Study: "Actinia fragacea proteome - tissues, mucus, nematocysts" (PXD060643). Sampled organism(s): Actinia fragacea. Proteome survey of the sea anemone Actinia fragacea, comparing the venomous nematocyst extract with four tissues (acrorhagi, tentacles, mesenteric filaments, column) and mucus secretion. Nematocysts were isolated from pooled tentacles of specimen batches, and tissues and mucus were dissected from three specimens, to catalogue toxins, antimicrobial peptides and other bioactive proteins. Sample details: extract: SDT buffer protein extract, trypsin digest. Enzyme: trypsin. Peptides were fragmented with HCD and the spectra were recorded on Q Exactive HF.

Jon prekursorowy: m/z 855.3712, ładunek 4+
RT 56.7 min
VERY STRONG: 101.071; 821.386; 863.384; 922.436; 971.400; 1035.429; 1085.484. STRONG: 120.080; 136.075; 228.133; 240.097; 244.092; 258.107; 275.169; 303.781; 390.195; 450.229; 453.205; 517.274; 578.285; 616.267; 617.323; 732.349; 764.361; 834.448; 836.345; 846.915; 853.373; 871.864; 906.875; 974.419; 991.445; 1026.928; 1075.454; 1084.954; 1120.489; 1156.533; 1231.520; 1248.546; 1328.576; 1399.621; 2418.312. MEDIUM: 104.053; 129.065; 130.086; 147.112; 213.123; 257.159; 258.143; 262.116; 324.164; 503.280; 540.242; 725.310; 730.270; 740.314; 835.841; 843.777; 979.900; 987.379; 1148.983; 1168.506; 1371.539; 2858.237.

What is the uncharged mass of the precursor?
3417.456 Da = 4 × (m/z − 1.00728).

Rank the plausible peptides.
SVHESGQQM(ox)VDDGHYAADQVQEQMDNLDQK
Estimated probability: 0.99

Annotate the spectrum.
147.11 = y1 | 275.17 = y2 | 390.20 = y3 | 503.28 = y4 | 617.32 = y5 | 732.35 = y6 | 863.38 = y7 | 991.45 = y8 | 1120.49 = y9 | 1248.55 = y10 | 324.16 = b3 | 453.21 = b4 | 540.24 = b5 | 725.31 = b7 | 853.37 = b8 | 130.09 = y1-17 | 257.16 = y2-18 | 258.14 = y2-17 | 974.42 = y8-17 | 1231.52 = y10-17 | 616.27 = y10-17(2+) | 836.35 = b8-17 | 258.11 = internal AAD | 101.07 = imm(Q) | 104.05 = imm(M) | 136.08 = imm(Y)